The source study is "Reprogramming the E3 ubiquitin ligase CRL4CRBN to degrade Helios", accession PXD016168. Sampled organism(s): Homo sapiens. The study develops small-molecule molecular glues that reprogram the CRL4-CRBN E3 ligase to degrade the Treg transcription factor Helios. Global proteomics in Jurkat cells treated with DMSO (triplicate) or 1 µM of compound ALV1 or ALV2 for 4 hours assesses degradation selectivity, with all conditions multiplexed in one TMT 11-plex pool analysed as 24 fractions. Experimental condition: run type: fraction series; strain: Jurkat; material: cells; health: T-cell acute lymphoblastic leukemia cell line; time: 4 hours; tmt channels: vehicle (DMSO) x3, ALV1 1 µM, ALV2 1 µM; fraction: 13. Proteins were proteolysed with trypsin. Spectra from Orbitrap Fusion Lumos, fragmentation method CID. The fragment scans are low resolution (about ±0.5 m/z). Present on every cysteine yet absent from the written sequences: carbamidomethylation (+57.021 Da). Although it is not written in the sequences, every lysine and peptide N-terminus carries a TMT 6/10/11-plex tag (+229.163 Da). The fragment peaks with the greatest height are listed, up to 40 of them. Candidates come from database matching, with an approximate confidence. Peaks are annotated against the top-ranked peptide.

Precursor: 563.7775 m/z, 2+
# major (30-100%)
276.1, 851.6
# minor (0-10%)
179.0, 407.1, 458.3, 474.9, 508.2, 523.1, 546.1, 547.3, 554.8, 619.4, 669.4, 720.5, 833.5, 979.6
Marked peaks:
y1 179.0
y2 276.1
y3 407.1
y4 508.2
b3 619.4
b4 720.5
b5 851.6
b5-H2O 833.5
parent-H2O++ 554.8
Ranked matches:
- FELTMPC | 0.99
PTMs: only the fixed ones
Monoisotopic mass: 1125.5401 Da
Error: +0.3 ppm
Intensity explained: 91%
Bond coverage: 4 of 6
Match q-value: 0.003
Protein: Phenylalanine--tRNA ligase beta subunit (FARSB, Q9NSD9)
Protein positions: 572-578
Taxon: Homo sapiens
Residues whose order the peaks leave open: F1-L3